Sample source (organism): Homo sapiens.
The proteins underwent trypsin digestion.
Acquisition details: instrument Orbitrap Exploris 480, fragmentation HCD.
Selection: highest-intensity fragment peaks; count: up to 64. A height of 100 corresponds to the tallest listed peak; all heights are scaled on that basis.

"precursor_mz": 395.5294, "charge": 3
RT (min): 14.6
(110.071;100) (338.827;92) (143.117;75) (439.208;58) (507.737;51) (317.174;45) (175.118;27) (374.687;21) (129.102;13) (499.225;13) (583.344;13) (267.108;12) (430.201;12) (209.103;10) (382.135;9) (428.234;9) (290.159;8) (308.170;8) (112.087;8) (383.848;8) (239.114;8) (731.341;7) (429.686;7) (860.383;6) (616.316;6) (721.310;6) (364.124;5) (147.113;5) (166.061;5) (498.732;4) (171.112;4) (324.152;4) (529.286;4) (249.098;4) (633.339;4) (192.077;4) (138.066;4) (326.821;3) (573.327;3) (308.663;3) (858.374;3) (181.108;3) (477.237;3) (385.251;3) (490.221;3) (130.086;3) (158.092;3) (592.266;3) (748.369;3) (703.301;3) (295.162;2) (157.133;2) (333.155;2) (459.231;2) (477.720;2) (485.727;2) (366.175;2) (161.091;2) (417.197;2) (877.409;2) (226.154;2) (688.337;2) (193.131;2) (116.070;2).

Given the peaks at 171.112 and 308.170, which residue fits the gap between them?
The residue mass of histidine (H) is 137.059, which matches the gap of 137.058.

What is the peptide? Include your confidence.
{"GIHEDSTNRR": "99%"}

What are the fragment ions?
110.071	imm(H)
112.087	imm(R-NH3)
143.117	a(2)
158.092	y(1)-NH3
171.112	b(2)
175.118	y(1)
239.114	internal-HE-CO
249.098	internal-HE-H2O
267.108	internal-HE
290.159	b(3)-H2O
308.170	b(3)
308.663	y(5)-NH3^2+
317.174	y(5)^2+
338.827	y(8)^3+
364.124	internal-HED-H2O
366.175	y(6)-NH3^2+
374.687	y(6)^2+
382.135	internal-HED
428.234	y(3)-NH3
430.201	y(7)-H2O^2+
439.208	y(7)^2+
459.231	internal-STNR
498.732	y(8)-H2O^2+
499.225	y(8)-NH3^2+
507.737	y(8)^2+
529.286	y(4)-NH3
616.316	y(5)-NH3
633.339	y(5)
731.341	y(6)-NH3
748.369	y(6)
860.383	y(7)-NH3
877.409	y(7)